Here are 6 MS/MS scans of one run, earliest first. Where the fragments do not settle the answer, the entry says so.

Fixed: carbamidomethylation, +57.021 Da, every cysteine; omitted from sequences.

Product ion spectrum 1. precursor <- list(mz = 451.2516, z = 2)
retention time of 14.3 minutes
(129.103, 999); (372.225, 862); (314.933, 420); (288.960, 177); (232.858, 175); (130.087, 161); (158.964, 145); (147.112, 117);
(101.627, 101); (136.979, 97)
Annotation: -
Rank 1: unidentified

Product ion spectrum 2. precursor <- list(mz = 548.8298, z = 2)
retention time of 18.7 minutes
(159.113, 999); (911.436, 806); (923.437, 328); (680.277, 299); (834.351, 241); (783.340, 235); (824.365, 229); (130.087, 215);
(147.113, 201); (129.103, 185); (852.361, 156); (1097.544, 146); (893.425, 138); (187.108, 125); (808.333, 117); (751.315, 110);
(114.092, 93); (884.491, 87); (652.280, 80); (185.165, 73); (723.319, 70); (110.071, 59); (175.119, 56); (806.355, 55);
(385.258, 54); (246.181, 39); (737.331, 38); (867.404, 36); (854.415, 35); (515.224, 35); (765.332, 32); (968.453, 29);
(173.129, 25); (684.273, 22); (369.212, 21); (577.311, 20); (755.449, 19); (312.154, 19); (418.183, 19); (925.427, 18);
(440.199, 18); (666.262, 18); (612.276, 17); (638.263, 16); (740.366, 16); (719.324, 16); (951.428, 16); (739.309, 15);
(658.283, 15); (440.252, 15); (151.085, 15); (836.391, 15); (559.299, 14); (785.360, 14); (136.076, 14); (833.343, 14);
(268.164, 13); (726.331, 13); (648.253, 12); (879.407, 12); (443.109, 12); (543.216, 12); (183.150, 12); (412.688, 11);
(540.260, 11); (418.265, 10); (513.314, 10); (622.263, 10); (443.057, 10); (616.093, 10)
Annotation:
y1 175.119
y3 385.258
y4 513.314
y6 755.449
y7 884.491
a2 185.165
Rank 1: VIENKQPIR
Match probability: 70%
Competing matches: something unlisted, probability 30%

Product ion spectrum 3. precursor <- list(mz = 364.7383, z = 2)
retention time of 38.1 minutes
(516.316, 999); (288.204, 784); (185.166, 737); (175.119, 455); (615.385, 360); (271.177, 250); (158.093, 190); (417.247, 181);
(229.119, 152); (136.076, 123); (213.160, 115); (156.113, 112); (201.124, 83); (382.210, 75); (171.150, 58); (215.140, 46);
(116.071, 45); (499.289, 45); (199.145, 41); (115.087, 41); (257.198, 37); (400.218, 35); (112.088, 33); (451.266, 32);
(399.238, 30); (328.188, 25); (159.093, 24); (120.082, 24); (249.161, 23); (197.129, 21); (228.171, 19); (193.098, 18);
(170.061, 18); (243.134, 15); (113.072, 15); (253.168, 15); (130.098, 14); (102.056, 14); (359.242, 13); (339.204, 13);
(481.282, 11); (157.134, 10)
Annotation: -
Rank 1: no peptide assigned

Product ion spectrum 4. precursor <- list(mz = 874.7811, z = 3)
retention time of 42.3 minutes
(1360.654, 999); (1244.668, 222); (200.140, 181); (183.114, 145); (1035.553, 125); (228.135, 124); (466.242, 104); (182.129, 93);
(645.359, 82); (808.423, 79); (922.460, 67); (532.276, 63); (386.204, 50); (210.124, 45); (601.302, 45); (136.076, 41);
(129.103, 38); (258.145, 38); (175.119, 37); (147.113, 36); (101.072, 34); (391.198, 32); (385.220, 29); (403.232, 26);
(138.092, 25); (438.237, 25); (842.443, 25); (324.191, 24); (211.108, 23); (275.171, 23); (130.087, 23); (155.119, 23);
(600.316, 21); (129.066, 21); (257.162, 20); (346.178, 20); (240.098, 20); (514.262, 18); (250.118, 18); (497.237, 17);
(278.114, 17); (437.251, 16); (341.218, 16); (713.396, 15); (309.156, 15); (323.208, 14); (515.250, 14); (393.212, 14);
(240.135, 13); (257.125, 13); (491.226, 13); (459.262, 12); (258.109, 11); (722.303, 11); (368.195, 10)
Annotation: -
Rank 1: unassigned

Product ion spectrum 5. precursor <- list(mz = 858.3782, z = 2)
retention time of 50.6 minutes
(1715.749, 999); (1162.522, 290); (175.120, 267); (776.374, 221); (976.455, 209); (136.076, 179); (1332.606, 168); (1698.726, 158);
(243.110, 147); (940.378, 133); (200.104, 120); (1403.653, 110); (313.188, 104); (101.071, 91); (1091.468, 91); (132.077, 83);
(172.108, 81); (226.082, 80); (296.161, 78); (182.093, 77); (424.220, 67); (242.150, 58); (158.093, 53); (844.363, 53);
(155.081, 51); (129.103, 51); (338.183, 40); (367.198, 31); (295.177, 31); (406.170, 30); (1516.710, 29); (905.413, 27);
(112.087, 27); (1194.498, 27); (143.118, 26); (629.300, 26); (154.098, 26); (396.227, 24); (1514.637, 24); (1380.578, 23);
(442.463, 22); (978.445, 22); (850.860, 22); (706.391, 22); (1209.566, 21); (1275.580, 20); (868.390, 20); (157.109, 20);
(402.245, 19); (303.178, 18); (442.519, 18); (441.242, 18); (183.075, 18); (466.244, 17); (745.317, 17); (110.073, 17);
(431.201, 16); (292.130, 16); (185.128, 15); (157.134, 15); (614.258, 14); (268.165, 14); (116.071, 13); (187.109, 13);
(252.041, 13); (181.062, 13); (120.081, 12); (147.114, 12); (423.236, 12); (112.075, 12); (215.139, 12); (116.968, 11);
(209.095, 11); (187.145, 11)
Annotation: -
Rank 1: no confident match
Some peaks fit a peptide that may have been co-isolated: QALAGIADAEMNEVQR (2+, m/z 858.43): y1 175.120, b2 200.104, y2 303.178, b3 313.188, y3 402.245, b5 441.242, y6 776.374, y7 905.413, y8 976.455, y10 1162.522, y13 1403.653

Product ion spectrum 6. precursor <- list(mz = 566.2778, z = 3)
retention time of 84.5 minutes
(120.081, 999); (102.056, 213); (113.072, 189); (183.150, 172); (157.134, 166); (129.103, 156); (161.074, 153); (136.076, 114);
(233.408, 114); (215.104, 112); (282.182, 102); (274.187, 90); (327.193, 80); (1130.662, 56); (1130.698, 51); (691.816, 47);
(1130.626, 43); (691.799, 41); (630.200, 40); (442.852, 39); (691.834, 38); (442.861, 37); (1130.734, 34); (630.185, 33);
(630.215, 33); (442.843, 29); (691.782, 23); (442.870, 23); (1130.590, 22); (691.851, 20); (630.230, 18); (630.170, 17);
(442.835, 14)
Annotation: -
Rank 1: no reliable match

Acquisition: Sample conditions: material: cell pellet. The proteins were cleaved with trypsin. Tandem mass spectra were obtained on Q Exactive.